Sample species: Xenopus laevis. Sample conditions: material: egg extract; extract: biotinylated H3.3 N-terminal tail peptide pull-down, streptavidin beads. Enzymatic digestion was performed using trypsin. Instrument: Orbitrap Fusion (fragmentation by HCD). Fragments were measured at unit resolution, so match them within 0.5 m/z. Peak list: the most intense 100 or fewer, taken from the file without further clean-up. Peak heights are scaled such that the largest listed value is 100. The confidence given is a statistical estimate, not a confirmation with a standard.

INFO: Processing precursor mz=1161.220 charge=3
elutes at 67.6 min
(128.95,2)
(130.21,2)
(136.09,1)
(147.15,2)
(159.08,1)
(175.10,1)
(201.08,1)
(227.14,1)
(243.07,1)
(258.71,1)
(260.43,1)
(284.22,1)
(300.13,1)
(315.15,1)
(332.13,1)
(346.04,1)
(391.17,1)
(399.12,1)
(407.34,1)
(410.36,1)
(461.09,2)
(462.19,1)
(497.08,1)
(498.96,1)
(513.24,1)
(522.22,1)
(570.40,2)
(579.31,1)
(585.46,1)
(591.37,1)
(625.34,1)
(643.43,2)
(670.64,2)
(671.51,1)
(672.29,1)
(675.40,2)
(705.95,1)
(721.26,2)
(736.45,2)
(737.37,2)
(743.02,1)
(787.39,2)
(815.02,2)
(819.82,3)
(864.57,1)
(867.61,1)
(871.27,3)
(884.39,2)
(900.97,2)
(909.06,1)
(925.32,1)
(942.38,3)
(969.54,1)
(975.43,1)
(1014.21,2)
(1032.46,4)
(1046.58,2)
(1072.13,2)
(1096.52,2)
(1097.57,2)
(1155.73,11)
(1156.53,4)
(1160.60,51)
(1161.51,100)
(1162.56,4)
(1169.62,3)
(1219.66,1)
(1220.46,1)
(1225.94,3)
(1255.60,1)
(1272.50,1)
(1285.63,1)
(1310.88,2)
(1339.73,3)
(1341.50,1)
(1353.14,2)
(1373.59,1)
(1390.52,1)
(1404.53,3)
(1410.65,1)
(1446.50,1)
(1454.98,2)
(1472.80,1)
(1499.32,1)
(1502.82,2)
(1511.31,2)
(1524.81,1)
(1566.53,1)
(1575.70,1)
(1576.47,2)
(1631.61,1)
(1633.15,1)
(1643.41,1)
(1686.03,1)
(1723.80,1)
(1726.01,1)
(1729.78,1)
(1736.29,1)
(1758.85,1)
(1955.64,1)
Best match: REEQEAQATLESEEVDLNAGLHGNWTLENAK - 99%
Mods: none
Elemental formula: C146H229N43O56
Calculated mass: 3480.6393 Da
Share of listed intensity explained: 18%
Observed mass: 3480.638 Da
Residues whose order the peaks leave open: R1-Q7, L10-E11, S12-V15, G20-L21, N24-W25
Fragment matches: 1032.46 y9; 1225.94 b22^2+; 1169.62 y10; 1404.53 b25^2+; 942.38 b8; 1339.73 y12; 819.82 y15^2+; 871.27 b7; 1072.13 b19^2+; 461.09 y4; 1046.58 y19-18^2+; 147.15 y1; 1454.98 b26^2+; 1511.31 b27^2+; 643.43 b11^2+; 675.40 y6; 1575.70 b28^2+; 925.32 b8-17; 705.95 y13^2+; 1220.46 y22^2+; 975.43 y8; 1524.81 y14; 1285.63 b11; 522.22 b9^2+; 1410.65 y13; 332.13 y3; 315.15 y3-17; 201.08 y2-17; 159.08 Imm-W; 1729.78 b15; 1633.15 b29^2+